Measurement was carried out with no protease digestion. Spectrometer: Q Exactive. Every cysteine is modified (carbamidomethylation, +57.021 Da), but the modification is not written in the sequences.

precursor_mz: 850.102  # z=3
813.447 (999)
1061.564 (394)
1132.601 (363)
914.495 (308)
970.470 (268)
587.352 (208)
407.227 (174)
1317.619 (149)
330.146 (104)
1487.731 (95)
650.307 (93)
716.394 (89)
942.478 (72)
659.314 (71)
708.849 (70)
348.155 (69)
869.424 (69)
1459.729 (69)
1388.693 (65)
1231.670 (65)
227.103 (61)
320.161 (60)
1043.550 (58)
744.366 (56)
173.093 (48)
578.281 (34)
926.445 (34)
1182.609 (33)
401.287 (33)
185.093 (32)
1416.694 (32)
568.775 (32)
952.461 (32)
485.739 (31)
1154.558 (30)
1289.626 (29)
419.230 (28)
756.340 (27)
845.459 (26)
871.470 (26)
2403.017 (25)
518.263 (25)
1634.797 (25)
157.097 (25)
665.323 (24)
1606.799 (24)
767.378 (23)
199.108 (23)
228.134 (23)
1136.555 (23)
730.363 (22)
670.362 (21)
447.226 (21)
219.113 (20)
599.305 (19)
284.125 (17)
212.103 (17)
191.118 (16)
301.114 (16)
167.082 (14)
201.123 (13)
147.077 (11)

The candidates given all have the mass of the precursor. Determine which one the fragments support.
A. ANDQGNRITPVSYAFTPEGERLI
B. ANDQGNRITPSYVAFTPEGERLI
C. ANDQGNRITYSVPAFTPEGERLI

Answer: B
Matched b and y ion counts: 18 for A, 22 for B and 18 for C.

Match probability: 99%
Peak assignments: 813.447 [y7] | 1061.564 [y9] | 1132.601 [y10] | 914.495 [y8] | 970.470 [b9] | 587.352 [y5] | 407.227 [y7++] | 1317.619 [b12] | 330.146 [int. PSY-H2O] | 1487.731 [b14] | 650.307 [b12-H2O++] | 716.394 [y6] | 942.478 [a9] | 659.314 [b12++] | 708.849 [b13++] | 348.155 [int. PSY] | 869.424 [b8] | 1459.729 [a14] | 1388.693 [a13] | 1231.670 [y11] | 227.103 [int. PE] | 320.161 [int. AFT] | 1043.550 [y9-H2O] | 744.366 [b14++] | 401.287 [y3] | 185.093 [int. PS] | 1416.694 [b13] | 568.775 [b11-H2O++] | 952.461 [b9-H2O] | 485.739 [b9++] | 1154.558 [b11] | 1289.626 [a12] | 419.230 [int. VAFT] | 756.340 [b7] | 518.263 [int. PSYVA] | 1634.797 [b15] | 157.097 [int. PS-CO] | 1606.799 [a15] | 199.108 [int. TP] | 1136.555 [b11-H2O] | 447.226 [int. PSYV] | 219.113 [int. AF] | 284.125 [int. PEG] | 191.118 [int. AF-CO] | 301.114 [b3] | 167.082 [int. PS-H2O]